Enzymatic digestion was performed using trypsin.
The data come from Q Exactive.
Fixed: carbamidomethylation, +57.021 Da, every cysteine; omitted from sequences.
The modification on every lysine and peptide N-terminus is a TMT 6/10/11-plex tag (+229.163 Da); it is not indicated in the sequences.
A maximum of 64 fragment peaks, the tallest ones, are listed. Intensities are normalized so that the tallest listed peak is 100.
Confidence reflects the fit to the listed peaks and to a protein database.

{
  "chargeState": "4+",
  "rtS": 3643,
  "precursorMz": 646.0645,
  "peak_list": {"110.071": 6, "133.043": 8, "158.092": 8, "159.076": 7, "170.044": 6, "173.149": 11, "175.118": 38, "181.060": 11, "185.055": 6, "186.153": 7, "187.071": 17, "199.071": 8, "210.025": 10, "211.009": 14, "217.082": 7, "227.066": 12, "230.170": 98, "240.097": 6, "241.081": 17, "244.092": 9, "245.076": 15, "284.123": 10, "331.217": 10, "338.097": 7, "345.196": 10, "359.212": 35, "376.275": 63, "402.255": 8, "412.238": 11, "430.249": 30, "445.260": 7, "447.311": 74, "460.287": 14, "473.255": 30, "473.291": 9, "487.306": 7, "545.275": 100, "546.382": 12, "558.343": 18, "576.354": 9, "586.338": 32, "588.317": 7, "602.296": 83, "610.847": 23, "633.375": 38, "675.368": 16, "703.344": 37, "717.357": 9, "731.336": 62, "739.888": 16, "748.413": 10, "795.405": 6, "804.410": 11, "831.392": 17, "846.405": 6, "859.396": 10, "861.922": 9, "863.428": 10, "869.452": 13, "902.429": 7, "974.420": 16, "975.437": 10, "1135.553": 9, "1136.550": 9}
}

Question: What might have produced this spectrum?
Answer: EADGEQDEEEKDDGEAK (confident)

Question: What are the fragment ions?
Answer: 376.275 is y1, 447.311 is y2, 576.354 is y3, 633.375 is y4, 863.428 is y6, 610.847 is y7^2, 675.368 is y8^2, 739.888 is y9^2, 804.410 is y10^2, 861.922 is y11^2, 359.212 is b1, 430.249 is b2, 545.275 is b3, 602.296 is b4, 731.336 is b5, 859.396 is b6, 974.420 is b7, 558.343 is y3-H2O, 846.405 is y6-NH3, 795.405 is y10-H2O^2, 412.238 is b2-H2O, 331.217 is a1, 402.255 is a2, 703.344 is a5, 159.076 is internal-AD-CO, 187.071 is internal-AD, 217.082 is internal-DE-CO, 227.066 is internal-DE-H2O, 244.092 is internal-QD, 245.076 is internal-DE, 473.291 is internal-KD, 487.306 is internal-EK, 588.317 is internal-KDD, 717.357 is internal-EKDD, 230.170 is whole tag

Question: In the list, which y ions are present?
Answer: y1, y2, y3, y4, y6, y7, y8, y9, y10 and y11.

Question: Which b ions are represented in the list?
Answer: b1, b2, b3, b4, b5, b6 and b7.